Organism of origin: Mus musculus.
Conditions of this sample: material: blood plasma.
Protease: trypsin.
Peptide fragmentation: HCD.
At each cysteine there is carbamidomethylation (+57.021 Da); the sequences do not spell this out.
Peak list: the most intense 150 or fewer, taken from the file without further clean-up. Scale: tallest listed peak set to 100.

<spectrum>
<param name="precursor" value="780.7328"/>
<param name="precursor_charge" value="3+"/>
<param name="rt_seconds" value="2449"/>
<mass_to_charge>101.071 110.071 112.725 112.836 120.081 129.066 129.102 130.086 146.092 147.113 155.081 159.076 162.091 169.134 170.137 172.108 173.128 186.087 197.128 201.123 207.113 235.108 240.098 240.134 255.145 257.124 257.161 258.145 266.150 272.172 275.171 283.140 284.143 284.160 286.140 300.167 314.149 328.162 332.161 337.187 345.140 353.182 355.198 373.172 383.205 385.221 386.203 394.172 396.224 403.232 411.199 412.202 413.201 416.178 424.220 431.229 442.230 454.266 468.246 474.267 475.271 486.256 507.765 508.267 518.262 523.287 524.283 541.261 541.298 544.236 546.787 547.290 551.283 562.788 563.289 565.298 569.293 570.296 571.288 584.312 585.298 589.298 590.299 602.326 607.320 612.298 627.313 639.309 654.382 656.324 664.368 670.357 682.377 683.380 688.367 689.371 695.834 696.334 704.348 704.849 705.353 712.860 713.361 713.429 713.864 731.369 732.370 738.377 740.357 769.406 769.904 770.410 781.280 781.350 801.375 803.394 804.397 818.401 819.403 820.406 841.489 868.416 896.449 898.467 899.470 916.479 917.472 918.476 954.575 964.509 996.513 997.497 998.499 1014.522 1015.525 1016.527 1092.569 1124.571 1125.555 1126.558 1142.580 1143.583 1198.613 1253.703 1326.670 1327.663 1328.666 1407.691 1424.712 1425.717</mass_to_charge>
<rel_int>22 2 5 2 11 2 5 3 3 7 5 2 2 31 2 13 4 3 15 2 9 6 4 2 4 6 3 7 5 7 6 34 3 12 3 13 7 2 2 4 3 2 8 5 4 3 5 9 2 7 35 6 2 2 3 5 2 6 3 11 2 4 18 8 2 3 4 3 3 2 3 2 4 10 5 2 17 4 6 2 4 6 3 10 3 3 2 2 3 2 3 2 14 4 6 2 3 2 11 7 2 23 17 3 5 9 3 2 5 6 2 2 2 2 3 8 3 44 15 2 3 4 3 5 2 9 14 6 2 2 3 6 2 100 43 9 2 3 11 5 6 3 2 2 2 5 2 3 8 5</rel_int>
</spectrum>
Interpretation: FSPVSAVDLPGQQPVSEQAQQK - secure
Modified residues: none
Formula: C102H162N28O35
Precursor mass error: +0.4 ppm
Share of listed intensity explained: 82%
Protein match: Alpha-2-antiplasmin (Serpinf2, Q61247)
Stretches of unproven order: F1-S2, G11-Q12
Assignments: 147.113 = y1 | 275.171 = y2 | 403.232 = y3 | 474.267 = y4 | 602.326 = y5 | 731.369 = y6 | 818.401 = y7 | 917.472 = y8 | 1014.522 = y9 | 507.765 = y9++ | 1142.580 = y10 | 1327.663 = y12 | 1424.712 = y13 | 712.860 = y13++ | 769.406 = y14++ | 235.108 = b2 | 332.161 = b3 | 431.229 = b4 | 518.262 = b5 | 589.298 = b6 | 688.367 = b7 | 803.394 = b8 | 916.479 = b9 | 1198.613 = b12 | 1326.670 = b13 | 129.102 = y1-H2O | 130.086 = y1-NH3 | 257.161 = y2-H2O | 258.145 = y2-NH3 | 385.221 = y3-H2O | 386.203 = y3-NH3 | 585.298 = y5-NH3 | 801.375 = y7-NH3 | 996.513 = y9-H2O | 997.497 = y9-NH3 | 1124.571 = y10-H2O | 1125.555 = y10-NH3 | 562.788 = y10-H2O++ | 627.313 = y11-NH3++ | 1407.691 = y13-NH3 | 704.348 = y13-NH3++ | 314.149 = b3-H2O | 571.288 = b6-H2O | 670.357 = b7-H2O | 898.467 = b9-H2O | 207.113 = a2 | 155.081 = int. PG | 159.076 = int. SA | 169.134 = int. PV-CO | 186.087 = int. GQ | 197.128 = int. PV | 257.124 = int. QQ | 266.150 = int. SPV-H2O | 283.140 = int. PGQ | 284.160 = int. SPV | 286.140 = int. AVD | 328.162 = int. QAQ | 345.140 = int. SEQ | 355.198 = int. PVSA | 373.172 = int. SAVD | 396.224 = int. LPGQ | 411.199 = int. PGQQ | 413.201 = int. PVSE | 416.178 = int. SEQA | 454.266 = int. PVSAV | 541.261 = int. PVSEQ | 569.293 = int. PVSAVD | 607.320 = int. PGQQPV | 612.298 = int. PVSEQA | 101.071 = immonium Q | 120.081 = immonium F | 170.137 = int. PV-CO M+1 | 284.143 = int. PGQ M+1 | 412.202 = int. PGQQ M+1 | 475.271 = y4 M+1 | 508.267 = y9++ M+1 | 563.289 = y10-H2O++ M+1 | 570.296 = int. PVSAVD M+1 | 590.299 = b6 M+1 | 689.371 = b7 M+1 | 704.849 = y13-NH3++ M+1 | 705.353 = y13-NH3++ M+2 | 713.361 = y13++ M+1 | 713.864 = y13++ M+2 | 732.370 = y6 M+1 | 769.904 = y14++ M+1 | 770.410 = y14++ M+2 | 804.397 = b8 M+1 | 819.403 = y7 M+1 | 820.406 = y7 M+2 | 899.470 = b9-H2O M+1 | 918.476 = y8 M+1 | 998.499 = y9-NH3 M+1 | 1015.525 = y9 M+1 | 1016.527 = y9 M+2 | 1126.558 = y10-NH3 M+1 | 1143.583 = y10 M+1 | 1328.666 = y12 M+1 | 1425.717 = y13 M+1